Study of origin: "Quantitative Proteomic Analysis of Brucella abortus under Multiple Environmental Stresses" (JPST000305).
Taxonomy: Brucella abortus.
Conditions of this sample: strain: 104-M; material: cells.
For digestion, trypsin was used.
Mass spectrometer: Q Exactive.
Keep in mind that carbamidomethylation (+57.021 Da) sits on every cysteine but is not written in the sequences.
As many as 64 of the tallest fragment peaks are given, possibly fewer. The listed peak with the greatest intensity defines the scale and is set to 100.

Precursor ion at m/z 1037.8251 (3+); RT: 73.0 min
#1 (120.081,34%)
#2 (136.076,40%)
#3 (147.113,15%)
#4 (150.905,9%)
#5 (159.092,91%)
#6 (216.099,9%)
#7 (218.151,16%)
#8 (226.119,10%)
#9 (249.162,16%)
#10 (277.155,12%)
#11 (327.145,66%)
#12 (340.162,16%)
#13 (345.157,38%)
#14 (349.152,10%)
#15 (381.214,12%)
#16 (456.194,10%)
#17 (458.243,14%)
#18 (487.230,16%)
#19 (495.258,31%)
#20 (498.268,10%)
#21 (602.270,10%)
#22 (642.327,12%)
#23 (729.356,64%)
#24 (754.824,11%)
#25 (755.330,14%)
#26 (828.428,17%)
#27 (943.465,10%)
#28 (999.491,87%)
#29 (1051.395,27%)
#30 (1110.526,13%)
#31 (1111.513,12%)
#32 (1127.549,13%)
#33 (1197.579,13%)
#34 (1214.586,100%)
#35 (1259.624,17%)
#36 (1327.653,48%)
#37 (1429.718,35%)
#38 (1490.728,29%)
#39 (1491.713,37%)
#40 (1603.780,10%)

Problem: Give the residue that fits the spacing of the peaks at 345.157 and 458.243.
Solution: gap=113.086; residue=leucine or isoleucine (L/I); residue mass=113.084

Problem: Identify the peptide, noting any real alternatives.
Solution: ASWIGDYNDPQNFLYISQGNVSFNYAK
Estimated probability: 0.99
Competing matches: none in contention

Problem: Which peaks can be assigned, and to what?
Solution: 1214.586 -> y11; 159.092 -> imm. W; 999.491 -> y9; 327.145 -> b3-H2O; 729.356 -> y6; 1327.653 -> y12; 136.076 -> imm. Y; 345.157 -> b3; 120.081 -> imm. F; 495.258 -> y4; 1490.728 -> y13; 828.428 -> y7; 218.151 -> y2; 340.162 -> internal PQN; 487.230 -> internal PQNF; 249.162 -> internal LY-CO; 147.113 -> y1; 458.243 -> b4; 1110.526 -> y10-NH3; 1127.549 -> y10; 381.214 -> y3; 277.155 -> internal LY; 642.327 -> y5; 349.152 -> internal SFN; 226.119 -> internal PQ; 216.099 -> internal SQ

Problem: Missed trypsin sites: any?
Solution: No site was missed.

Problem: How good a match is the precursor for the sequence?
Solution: The calculated value is m/z 1037.8209, and the resulting error is +4.0 ppm.

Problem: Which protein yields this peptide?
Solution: Oligopeptide ABC transporter, periplasmic oligopeptide-binding protein (BruAb2_0684, Q577U3), residues 424 to 450.

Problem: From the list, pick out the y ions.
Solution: y1, y2, y3, y4, y5, y6, y7, y9, y10, y11, y12 and y13.